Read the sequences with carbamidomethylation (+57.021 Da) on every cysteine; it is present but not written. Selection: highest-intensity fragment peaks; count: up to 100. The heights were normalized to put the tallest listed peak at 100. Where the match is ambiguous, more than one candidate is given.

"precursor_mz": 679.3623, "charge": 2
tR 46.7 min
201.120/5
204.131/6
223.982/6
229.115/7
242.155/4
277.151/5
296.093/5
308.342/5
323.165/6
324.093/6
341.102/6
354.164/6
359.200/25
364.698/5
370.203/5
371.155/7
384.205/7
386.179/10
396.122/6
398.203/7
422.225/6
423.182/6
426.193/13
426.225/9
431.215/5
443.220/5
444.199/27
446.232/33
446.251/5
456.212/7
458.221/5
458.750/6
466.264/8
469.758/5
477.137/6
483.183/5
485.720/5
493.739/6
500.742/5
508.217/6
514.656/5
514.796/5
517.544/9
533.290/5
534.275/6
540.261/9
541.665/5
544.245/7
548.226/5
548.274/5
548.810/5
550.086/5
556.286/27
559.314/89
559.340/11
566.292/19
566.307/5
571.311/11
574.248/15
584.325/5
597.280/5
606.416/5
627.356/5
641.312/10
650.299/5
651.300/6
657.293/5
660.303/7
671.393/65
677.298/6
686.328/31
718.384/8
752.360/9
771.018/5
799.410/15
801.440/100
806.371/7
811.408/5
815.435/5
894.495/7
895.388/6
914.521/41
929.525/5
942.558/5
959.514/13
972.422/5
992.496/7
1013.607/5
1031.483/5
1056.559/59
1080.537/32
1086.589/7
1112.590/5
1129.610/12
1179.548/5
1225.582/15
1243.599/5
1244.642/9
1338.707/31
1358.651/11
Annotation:
| m/z | ion |
|---|---|
| 359.200 | y3 |
| 446.232 | y4 |
| 559.314 | y5 |
| 801.440 | y7 |
| 914.521 | y8 |
| 1129.610 | y10 |
| 1244.642 | y11 |
| 229.115 | b2 |
| 686.328 | b6 |
| 799.410 | b7 |
| 1112.590 | y10-NH3 |
| 426.193 | b4-H2O |
| 540.261 | b5-NH3 |
| 201.120 | a2 |
| 458.221 | int(SQLE) |
Top candidate: LDSQLEILSPSR
Probability correct: 0.99
Modifications: none | Monoisotopic mass: 1356.7249 Da | Error: -10.9 ppm | Bond coverage: 8 of 11 | From protein: FAST kinase domain-containing protein 1, mitochondrial (FASTKD1, Q53R41) | Protein positions: 643-654 | Order taken from the database: S3-Q4, P10-R12

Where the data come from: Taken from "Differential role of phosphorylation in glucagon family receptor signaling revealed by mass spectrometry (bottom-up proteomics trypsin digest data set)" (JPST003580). The specimen is from Homo sapiens. Conditions of this sample: strain: FreeStyle 293-F; material: cells; treatment: vehicle (DMSO); time: 10 min. The proteins had been digested by trypsin.